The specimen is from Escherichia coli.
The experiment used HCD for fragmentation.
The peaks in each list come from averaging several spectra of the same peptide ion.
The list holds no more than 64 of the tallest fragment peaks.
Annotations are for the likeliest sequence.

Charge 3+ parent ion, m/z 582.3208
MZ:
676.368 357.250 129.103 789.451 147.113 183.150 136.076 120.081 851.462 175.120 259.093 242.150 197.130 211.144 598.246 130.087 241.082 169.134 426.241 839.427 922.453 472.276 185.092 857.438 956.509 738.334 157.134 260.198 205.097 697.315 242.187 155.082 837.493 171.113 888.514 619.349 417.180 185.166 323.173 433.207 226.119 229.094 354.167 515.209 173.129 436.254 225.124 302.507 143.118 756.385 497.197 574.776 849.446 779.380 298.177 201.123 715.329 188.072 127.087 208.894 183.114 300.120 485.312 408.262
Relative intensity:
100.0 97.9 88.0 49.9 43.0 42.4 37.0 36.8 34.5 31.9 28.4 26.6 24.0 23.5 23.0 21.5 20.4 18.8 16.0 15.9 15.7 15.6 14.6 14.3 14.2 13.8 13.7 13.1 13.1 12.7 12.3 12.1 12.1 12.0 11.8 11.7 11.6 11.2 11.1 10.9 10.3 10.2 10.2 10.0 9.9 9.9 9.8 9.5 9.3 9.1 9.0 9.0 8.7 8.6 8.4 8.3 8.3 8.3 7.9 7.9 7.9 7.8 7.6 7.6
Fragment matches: 147.113 [y1 +K] | 260.198 [y2 +I] | 357.250 [y3 +P] | 472.276 [y4 +D] | 619.349 [y5 +F] | 676.368 [y6 +G] | 789.451 [y7 +I] | 888.514 [y8 +V] | 242.187 [b2 +LK] | 756.385 [b8] | 857.438 [b9 +T] | 956.509 [b10 +V] | 129.103 [y1-H2O] | 130.087 [y1-NH3] | 436.254 [b4-H2O] | 839.427 [b9-H2O] | 300.120 [internal PDS] | 417.180 [internal GFDP] | 433.207 [internal IGFD] | 515.209 [internal PDSGSA] | 120.081 [F immonium]
Proposed sequence: LKPDSGSATVIGFDPIK
Confidence in the match: very high, 99%
Mods: none
Chemical formula: C79H129N19O25
Share of listed intensity explained: 48%